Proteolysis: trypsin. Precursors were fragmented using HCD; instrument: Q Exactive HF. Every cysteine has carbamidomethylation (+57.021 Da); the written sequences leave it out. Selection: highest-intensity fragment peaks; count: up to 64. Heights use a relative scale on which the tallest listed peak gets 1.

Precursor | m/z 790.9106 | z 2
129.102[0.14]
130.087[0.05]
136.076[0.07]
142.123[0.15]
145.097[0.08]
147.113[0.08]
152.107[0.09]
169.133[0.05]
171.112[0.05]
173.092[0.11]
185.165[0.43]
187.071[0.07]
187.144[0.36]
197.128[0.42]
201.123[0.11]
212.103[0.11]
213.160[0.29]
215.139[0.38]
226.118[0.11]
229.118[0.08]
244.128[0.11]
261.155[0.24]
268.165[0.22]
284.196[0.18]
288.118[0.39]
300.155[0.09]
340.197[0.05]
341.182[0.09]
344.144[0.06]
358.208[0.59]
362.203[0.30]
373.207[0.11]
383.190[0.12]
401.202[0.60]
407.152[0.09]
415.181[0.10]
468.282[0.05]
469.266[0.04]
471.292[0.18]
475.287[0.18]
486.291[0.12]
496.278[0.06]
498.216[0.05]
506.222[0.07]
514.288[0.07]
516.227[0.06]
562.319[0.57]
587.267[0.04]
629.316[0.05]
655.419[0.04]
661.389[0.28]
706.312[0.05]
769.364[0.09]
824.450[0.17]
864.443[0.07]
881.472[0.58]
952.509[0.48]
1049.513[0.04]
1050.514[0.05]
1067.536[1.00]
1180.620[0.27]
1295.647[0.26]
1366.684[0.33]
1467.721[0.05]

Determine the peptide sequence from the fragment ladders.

A neutral mass of 1579.807 Da follows from the precursor at m/z 790.9106 with charge 2+.

In the y series, reading runs from the C-terminus and begins at water plus a proton (19.018):
y1 147.113: +128.095 = K
y2 261.155: +114.042 = N
y3 362.203: +101.048 = T
y4 475.287: +113.084 = L/I
y5 562.319: +87.032 = S
y6 661.389: +99.070 = V
y7 824.450: +163.061 = Y
y8 881.472: +57.022 = G
y9 952.509: +71.037 = A
y10 1067.536: +115.027 = D
y11 1180.620: +113.084 = L/I
y12 1295.647: +115.027 = D
y13 1366.684: +71.037 = A
y14 1467.721: +101.037 = T
Mass difference, last y ion to MH+: 113.09 = L/I

For the b series, read from the N-terminus and start from a proton (1.007):
b2 215.139: +214.132 = maybe L/I + T; order not shown
b? 401.202: +186.063 = maybe W, or A + D, or E + G; order not shown
b? 514.288: +113.086 = L/I
b? 629.316: +115.028 = D

The assignment is LTADIDAGYVSLTNK, and calculation gives its mass as 1579.809 Da. Note that the steps do not separate L from I.

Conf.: 99%
Annotated peaks: y1-H2O at 129.102, y1-NH3 at 130.087, imm. Y at 136.076, internal-TA-CO at 145.097, y1 at 147.113, internal-TA at 173.092, internal-AD at 187.071, a2 at 187.144, b2-H2O at 197.128, internal-SL at 201.123, b2 at 215.139, internal-DI at 229.118, y2-NH3 at 244.128, y2 at 261.155, b3-H2O at 268.165, internal-TAD at 288.118, internal-ADI at 300.155, internal-DID at 344.144, y3 at 362.203, a4 at 373.207, b4-H2O at 383.190, b4 at 401.202, internal-ADID at 415.181, y4 at 475.287, a5 at 486.291, b5-H2O at 496.278, b5 at 514.288, y5 at 562.319, b6 at 629.316, y6 at 661.389, y7 at 824.450, y8-NH3 at 864.443, y8 at 881.472, y9 at 952.509, y10-NH3 at 1050.514, y10 at 1067.536, y11 at 1180.620, y12 at 1295.647, y13 at 1366.684, y14 at 1467.721